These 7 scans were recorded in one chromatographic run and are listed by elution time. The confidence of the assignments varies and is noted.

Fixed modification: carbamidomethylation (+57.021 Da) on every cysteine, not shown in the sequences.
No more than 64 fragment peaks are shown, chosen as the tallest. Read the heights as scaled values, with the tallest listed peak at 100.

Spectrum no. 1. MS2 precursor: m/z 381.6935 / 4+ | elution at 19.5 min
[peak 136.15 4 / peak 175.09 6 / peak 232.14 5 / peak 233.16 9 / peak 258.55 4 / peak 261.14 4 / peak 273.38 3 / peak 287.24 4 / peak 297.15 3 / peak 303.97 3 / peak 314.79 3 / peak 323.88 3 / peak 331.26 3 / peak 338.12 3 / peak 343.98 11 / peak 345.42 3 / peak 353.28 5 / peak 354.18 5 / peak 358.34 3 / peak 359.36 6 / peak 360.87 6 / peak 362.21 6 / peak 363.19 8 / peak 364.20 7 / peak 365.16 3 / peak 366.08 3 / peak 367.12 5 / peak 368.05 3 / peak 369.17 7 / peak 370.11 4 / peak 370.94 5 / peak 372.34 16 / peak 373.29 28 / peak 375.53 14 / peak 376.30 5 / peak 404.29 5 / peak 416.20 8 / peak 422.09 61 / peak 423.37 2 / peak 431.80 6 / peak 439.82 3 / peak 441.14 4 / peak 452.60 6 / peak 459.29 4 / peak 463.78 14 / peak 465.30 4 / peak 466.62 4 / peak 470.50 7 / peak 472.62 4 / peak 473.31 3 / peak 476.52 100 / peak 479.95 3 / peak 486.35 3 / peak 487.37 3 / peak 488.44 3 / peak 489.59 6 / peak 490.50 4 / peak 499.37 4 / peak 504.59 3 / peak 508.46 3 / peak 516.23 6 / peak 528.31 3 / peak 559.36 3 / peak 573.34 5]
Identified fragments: nothing assigned
Putative IDs: no peptide assigned

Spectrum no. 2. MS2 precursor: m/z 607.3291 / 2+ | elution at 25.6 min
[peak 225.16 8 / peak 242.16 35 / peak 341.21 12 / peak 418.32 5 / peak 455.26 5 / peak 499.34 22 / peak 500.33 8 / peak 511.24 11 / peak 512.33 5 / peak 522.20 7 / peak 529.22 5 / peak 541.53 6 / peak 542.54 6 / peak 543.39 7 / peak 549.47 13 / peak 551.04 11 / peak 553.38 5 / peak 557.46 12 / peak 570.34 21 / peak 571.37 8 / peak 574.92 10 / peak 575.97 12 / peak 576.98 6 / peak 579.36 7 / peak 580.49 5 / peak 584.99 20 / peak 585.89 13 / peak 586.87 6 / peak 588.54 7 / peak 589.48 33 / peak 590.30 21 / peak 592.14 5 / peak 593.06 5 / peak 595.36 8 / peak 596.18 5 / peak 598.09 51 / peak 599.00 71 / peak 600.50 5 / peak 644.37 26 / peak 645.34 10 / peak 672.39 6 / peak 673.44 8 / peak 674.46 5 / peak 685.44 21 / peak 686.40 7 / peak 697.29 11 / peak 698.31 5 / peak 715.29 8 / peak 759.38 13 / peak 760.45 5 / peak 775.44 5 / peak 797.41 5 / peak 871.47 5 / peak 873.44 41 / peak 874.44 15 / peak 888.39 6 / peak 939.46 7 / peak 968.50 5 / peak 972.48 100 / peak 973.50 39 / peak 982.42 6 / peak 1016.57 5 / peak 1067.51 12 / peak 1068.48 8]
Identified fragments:
  418.32 y4
  644.37 y6
  759.38 y7
  873.44 y8
  972.48 y9
  551.04 y10 2+
  242.16 b2
  341.21 b3
  455.26 b4
  570.34 b5
  968.50 b9
  1067.51 b10
  529.22 y5-H2O
  225.16 b2-NH3
  598.09 prec-H2O 2+
  571.37 b5 isotope
  645.34 y6 isotope
  760.45 y7 isotope
  874.44 y8 isotope
  973.50 y9 isotope
  1068.48 b10 isotope
Putative IDs:
* LQVNDPETAVK, highly likely, 90%
Modified residues: none | Chemical formula: C52H88N14O19 | Mass error: +7.1 ppm | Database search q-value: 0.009

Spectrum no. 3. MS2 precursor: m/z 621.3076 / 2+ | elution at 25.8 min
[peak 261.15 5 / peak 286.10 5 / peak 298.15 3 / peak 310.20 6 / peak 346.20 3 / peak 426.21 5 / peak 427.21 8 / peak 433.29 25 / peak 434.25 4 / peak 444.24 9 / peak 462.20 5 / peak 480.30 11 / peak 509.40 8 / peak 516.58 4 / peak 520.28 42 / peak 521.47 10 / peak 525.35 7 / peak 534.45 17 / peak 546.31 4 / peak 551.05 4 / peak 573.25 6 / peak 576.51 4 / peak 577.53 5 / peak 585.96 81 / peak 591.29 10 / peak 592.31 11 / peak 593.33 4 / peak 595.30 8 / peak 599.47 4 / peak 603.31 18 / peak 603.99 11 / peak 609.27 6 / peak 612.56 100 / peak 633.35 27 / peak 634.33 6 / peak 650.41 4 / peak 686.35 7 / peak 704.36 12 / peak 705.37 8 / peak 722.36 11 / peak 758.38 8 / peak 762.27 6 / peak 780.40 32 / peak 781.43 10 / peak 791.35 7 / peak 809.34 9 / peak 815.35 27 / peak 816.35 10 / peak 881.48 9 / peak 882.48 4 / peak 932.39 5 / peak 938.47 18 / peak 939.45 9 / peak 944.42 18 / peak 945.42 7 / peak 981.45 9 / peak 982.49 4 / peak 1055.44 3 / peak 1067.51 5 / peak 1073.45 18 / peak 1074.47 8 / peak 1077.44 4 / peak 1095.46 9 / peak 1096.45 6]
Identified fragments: nothing assigned
Putative IDs: not identified

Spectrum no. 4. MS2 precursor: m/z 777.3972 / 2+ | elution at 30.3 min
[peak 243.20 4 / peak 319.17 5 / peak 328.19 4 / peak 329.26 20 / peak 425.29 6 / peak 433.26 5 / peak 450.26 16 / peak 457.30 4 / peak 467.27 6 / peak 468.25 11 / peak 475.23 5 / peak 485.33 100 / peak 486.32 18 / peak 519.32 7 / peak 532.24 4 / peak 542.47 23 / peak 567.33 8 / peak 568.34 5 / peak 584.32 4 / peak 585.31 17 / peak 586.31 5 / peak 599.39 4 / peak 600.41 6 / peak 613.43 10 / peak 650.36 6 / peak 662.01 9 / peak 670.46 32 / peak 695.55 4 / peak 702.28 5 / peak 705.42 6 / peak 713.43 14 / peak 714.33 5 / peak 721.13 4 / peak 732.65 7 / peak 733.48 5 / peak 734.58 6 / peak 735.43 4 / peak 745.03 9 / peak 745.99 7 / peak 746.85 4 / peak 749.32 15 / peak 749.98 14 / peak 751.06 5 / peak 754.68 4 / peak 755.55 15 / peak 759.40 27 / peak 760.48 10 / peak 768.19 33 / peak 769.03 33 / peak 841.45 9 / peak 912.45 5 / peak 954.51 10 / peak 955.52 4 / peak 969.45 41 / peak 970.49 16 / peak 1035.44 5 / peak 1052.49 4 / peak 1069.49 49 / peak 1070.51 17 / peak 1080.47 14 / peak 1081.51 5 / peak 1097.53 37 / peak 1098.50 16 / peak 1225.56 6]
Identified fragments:
  319.17 y3
  519.32 y5
  650.36 y6
  912.45 y8
  969.45 y9
  485.33 y9 2+
  1097.53 y10
  1225.56 y11
  613.43 y11 2+
  670.46 y12 2+
  329.26 b3
  457.30 b4
  585.31 b5
  1035.44 b9
  1080.47 y10-NH3
  567.33 b5-H2O
  755.55 b7-H2O
  768.19 prec-H2O 2+
  586.31 b5 isotope
  970.49 y9 isotope
  1081.51 y10-NH3 isotope
  1098.50 y10 isotope
Putative IDs:
* TLNKQGMMMSIATK, almost certain, 99%
Modified residues: none | Chemical formula: C64H116N18O20S3 | Mass error: +1.5 ppm | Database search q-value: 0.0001

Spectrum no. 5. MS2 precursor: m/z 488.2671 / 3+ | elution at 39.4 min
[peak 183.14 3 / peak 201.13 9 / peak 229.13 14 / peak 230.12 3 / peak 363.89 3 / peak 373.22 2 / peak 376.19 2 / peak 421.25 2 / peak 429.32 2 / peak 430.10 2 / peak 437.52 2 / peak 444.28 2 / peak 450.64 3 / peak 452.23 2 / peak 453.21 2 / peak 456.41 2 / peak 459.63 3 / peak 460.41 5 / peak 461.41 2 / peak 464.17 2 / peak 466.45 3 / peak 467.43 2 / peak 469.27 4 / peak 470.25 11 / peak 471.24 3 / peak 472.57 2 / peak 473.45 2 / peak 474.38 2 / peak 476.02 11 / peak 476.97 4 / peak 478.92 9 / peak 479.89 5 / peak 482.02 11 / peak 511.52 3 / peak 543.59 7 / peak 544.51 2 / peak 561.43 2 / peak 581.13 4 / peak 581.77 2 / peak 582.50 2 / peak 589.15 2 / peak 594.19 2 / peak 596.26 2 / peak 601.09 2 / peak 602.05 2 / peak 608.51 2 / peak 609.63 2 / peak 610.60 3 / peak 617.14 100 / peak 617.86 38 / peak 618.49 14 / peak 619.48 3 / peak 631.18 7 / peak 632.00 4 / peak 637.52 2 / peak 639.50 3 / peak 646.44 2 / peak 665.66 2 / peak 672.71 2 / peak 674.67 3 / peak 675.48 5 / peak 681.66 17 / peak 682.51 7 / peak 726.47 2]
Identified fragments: nothing assigned
Putative IDs: no confident match

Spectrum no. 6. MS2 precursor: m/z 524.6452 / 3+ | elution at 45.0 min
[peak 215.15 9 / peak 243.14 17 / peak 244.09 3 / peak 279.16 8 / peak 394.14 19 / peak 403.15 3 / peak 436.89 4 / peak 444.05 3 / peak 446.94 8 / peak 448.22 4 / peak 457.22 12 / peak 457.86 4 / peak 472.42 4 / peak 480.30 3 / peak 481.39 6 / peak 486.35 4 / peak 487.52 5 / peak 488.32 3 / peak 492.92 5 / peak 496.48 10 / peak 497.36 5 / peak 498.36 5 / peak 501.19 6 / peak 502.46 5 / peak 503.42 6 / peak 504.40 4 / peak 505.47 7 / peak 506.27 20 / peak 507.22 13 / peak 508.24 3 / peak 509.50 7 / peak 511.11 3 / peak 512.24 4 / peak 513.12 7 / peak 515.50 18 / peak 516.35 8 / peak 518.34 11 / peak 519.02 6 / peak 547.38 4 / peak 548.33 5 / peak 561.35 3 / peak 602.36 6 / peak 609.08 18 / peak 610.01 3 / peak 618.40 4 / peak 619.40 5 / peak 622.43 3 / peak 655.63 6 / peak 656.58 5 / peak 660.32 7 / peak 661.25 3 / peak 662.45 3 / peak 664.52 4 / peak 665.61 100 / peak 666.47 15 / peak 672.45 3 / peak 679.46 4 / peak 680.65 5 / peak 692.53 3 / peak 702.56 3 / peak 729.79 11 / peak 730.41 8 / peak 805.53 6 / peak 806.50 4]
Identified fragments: nothing assigned
Putative IDs: unidentified

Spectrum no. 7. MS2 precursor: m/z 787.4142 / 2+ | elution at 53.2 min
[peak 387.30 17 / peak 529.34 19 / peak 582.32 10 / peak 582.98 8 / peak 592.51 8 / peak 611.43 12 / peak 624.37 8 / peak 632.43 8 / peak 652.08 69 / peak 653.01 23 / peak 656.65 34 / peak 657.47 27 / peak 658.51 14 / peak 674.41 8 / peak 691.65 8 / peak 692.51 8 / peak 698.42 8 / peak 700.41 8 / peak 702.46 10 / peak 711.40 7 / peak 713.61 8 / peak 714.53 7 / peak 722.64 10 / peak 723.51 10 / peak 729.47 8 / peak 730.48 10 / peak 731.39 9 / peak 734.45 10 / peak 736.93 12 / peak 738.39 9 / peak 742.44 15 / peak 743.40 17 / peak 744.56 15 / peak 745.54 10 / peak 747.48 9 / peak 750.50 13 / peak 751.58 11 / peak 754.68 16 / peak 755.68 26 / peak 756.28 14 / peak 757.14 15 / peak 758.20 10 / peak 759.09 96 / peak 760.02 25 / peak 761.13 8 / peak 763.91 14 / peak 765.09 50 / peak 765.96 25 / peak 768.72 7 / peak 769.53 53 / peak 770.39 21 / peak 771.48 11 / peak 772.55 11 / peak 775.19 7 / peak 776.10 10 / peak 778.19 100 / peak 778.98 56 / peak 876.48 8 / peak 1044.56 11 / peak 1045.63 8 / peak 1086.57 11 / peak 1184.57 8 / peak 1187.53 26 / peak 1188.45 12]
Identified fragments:
  1086.57 y11
  1187.53 y12
  387.30 b4
  729.47 b8
  1044.56 b11
  611.43 y6-H2O
  698.42 y7-H2O
  711.40 b8-H2O
  1184.57 b13-H2O
  778.19 prec-H2O 2+
  1045.63 b11 isotope
  1188.45 y12 isotope
Putative IDs:
* KNGSTAVAESVASPQK, about even, 50%

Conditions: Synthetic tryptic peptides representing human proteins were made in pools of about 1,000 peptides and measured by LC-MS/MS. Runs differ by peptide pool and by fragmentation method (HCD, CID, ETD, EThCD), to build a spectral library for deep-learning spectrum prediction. Fragmentation: CID; instrument: Orbitrap Fusion ETD. The fragment scans are low resolution (about ±0.5 m/z). Source: synthetic peptides.